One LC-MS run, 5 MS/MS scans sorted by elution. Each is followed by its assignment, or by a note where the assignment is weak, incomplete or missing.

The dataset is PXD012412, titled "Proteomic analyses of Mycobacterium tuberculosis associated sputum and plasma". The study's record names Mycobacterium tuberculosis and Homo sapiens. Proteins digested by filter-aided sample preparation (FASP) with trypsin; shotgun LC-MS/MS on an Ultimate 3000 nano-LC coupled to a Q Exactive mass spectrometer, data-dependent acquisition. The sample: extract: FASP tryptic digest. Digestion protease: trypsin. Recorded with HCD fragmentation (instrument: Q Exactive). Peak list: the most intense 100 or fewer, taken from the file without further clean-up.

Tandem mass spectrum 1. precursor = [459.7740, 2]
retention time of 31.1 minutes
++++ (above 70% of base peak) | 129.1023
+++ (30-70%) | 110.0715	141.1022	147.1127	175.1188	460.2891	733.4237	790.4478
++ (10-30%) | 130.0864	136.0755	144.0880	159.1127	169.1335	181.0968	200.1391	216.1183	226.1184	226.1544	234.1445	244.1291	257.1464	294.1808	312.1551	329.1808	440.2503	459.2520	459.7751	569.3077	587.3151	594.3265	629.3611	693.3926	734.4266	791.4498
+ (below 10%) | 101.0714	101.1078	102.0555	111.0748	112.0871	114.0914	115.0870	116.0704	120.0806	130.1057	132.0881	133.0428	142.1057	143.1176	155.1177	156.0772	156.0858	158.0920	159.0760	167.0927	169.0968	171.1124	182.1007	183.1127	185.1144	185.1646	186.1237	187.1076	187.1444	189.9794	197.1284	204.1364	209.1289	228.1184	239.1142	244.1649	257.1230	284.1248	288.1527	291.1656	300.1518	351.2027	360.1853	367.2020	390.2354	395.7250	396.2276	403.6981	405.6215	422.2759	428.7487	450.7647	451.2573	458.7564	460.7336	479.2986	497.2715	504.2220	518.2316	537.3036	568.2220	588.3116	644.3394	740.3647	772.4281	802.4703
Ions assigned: 101.11 -> a1, 120.08 -> immonium F, 129.10 -> y1-H2O, 130.09 -> y1-NH3, 130.11 -> y1-H2O isotope, 147.11 -> y1, 209.13 -> b2-NH3, 226.15 -> b2, 294.18 -> y2, 312.16 -> int. PVD, 395.73 -> y6++, 396.23 -> y6++ isotope, 440.25 -> b4, 450.76 -> precursor-H2O++, 451.26 -> precursor-NH3++, 459.78 -> precursor++, 479.30 -> y3, 497.27 -> int. PVDK(cam), 594.33 -> y4, 644.34 -> int. PVDK(cam)F, 693.39 -> y5, 772.43 -> b6, 790.45 -> y6, 791.45 -> y6 isotope
Assignment: KPVDK(cam)FK, toss-up, 40% / KPVD(cam)KFK, long shot, 25% / other, long shot, 35%
Too few site-determining ions to place the modification firmly.
Neutral mass: 917.533 Da

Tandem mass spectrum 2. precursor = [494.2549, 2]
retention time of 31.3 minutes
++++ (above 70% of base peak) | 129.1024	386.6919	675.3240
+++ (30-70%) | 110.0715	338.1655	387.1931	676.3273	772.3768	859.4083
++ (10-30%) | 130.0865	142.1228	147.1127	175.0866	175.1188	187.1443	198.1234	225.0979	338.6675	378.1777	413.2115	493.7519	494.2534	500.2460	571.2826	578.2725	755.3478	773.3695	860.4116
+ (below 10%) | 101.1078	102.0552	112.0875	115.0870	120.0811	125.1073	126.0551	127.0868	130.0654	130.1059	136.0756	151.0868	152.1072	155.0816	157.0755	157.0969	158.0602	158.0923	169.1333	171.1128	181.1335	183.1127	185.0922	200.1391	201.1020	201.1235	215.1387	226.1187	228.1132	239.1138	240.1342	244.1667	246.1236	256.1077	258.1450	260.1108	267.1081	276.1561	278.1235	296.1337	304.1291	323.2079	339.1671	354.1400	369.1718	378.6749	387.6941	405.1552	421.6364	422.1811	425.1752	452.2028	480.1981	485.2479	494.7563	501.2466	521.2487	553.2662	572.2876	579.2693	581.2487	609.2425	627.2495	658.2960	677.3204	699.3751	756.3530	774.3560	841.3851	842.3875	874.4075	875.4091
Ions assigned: 101.11 -> a1, 112.09 -> immonium R-NH3, 127.09 -> int. PG-CO, 129.10 -> int. GV-CO, 130.11 -> int. GV-CO isotope, 155.08 -> int. PG, 157.10 -> int. GV, 158.09 -> y1-NH3, 175.12 -> y1, 185.09 -> int. SP, 198.12 -> b2-H2O, 338.17 -> y6++, 338.67 -> y6++ isotope, 339.17 -> int. SPPG, 378.18 -> y7-NH3++, 386.69 -> y7++, 387.19 -> y7++ isotope, 387.69 -> y7++ 2nd isotope, 405.16 -> y3-NH3, 422.18 -> y3, 485.25 -> precursor-H2O++, 494.25 -> precursor++, 494.76 -> precursor++ isotope, 521.25 -> y4, 578.27 -> y5, 658.30 -> y6-NH3, 675.32 -> y6, 676.33 -> y6 isotope, 755.35 -> y7-NH3, 756.35 -> y7-NH3 isotope, 772.38 -> y7, 859.41 -> y8, 860.41 -> y8 isotope
Assignment: KSPPGVC(cam)SR, near certain, 99%
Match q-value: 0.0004
Neutral mass: 986.495 Da
Termini: one end was not made by the enzyme

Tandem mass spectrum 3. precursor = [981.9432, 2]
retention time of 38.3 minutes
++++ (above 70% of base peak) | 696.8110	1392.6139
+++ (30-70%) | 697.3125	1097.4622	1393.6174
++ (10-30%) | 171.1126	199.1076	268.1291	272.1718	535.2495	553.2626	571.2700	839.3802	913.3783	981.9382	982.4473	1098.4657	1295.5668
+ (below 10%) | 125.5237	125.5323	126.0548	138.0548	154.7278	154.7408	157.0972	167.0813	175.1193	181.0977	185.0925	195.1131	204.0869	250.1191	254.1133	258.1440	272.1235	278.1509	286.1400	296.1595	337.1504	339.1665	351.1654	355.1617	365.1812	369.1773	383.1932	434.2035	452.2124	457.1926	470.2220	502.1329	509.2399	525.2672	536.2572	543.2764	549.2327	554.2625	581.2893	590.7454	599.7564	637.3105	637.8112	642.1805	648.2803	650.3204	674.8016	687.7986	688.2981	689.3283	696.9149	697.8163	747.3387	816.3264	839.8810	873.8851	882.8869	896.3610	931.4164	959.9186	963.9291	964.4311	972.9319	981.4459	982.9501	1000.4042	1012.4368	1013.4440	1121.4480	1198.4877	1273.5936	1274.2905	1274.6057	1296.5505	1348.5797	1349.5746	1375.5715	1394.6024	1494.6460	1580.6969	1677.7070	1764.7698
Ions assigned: 157.10 -> int. PS-CO, 167.08 -> int. PS-H2O, 171.11 -> a2, 175.12 -> y1, 181.10 -> b2-H2O, 185.09 -> int. PS, 195.11 -> int. PP, 199.11 -> b2, 254.11 -> int. SPS-H2O, 258.14 -> a3, 268.13 -> b3-H2O, 272.12 -> int. SPS, 272.17 -> y2, 278.15 -> int. TPP-H2O, 286.14 -> b3, 296.16 -> int. TPP, 365.18 -> b4-H2O, 369.18 -> int. PSPS, 383.19 -> b4, 452.21 -> b5-H2O, 470.22 -> b5, 543.28 -> a6, 549.23 -> y9++, 553.26 -> b6-H2O, 554.26 -> b6-H2O isotope, 571.27 -> b6, 581.29 -> int. PSTPPT, 590.75 -> y10-H2O++, 599.76 -> y10++, 648.28 -> y11++, 650.32 -> b7-H2O, 687.80 -> y12-H2O++, 688.30 -> y12-NH3++, 696.81 -> y12++, 697.31 -> y12++ isotope, 697.82 -> y12++ 2nd isotope, 747.34 -> y13++, 816.33 -> y6, 839.38 -> y15++, 839.88 -> y15++ isotope, 873.89 -> y16-H2O++, 882.89 -> y16++, 896.36 -> y7-NH3, 913.38 -> y7, 931.42 -> y17++, 972.93 -> precursor-H2O++, 981.94 -> precursor++, 982.45 -> precursor++ isotope, 982.95 -> precursor++ 2nd isotope, 1000.40 -> y8, 1097.46 -> y9, 1098.47 -> y9 isotope, 1198.49 -> y10, 1295.57 -> y11, 1375.57 -> y12-NH3, 1392.61 -> y12, 1393.62 -> y12 isotope, 1394.60 -> b14, 1580.70 -> y14, 1764.77 -> y16
Assignment: TPSPSTPPTPSPSC(cam)C(cam)HPR, near certain, 99%
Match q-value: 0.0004
Neutral mass: 1961.872 Da
Termini: one end was not made by the enzyme

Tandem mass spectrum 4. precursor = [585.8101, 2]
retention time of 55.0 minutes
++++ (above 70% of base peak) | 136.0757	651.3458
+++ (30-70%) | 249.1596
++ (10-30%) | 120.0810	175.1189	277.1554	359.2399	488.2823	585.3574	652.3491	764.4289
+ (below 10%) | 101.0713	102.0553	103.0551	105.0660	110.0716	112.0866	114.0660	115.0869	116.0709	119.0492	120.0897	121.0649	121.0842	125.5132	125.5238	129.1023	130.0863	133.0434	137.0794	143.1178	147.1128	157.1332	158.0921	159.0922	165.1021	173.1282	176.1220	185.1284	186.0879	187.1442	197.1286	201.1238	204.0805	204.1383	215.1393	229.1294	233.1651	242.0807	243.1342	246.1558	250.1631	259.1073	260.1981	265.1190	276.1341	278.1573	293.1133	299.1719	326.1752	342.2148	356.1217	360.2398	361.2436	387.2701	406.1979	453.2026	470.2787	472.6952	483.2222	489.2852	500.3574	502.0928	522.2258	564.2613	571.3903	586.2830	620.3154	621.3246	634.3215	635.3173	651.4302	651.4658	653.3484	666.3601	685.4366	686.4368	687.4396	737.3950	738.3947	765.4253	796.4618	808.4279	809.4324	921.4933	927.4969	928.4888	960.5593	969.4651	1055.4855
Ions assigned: 101.07 -> immonium Q, 112.09 -> immonium R-NH3, 133.04 -> immonium C(cam), 143.12 -> a2, 158.09 -> y1-NH3, 175.12 -> y1, 176.12 -> y1 isotope, 229.13 -> y2-NH3, 246.16 -> y2, 299.17 -> b3, 342.21 -> y3-NH3, 359.24 -> y3, 360.24 -> y3 isotope, 634.32 -> b7-NH3, 651.35 -> b7, 652.35 -> b7 isotope, 653.35 -> b7 2nd isotope
Assignment: VAQAPSPC(cam)IAR selected as M+1, toss-up, 55% / other, toss-up, 45%
Neutral mass: 1169.606 Da (M+1 peak)

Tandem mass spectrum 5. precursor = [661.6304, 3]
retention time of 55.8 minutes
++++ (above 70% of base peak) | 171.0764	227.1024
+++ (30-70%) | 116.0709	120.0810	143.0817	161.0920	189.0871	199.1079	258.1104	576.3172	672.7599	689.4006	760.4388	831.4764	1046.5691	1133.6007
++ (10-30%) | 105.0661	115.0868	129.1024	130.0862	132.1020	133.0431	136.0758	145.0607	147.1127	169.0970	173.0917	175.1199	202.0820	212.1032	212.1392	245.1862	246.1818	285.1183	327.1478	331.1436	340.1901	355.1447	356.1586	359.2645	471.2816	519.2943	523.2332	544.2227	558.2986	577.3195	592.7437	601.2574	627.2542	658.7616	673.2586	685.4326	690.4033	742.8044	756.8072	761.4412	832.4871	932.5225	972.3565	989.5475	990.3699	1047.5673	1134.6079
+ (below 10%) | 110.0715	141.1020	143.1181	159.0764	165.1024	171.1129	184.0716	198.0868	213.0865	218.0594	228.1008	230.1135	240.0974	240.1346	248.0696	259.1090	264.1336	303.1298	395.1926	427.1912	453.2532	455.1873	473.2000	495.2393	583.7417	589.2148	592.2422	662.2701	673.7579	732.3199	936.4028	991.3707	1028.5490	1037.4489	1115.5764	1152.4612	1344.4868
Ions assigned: 110.07 -> immonium H, 132.10 -> y1, 133.04 -> immonium C(cam), 245.19 -> y2, 248.07 -> b2, 471.28 -> y4, 544.22 -> b9++, 583.74 -> b10-H2O++, 592.24 -> b5, 592.74 -> b10++, 672.76 -> b11++, 673.26 -> b11++ isotope, 673.76 -> b11++ 2nd isotope, 756.81 -> b13++, 972.36 -> b8-H2O, 990.37 -> b8, 991.37 -> b8 isotope
Assignment: SC(cam)DKTHTC(cam)PPC(cam)PAPELL, very likely, 90%
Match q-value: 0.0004
Neutral mass: 1981.869 Da
Termini: one end was not made by the enzyme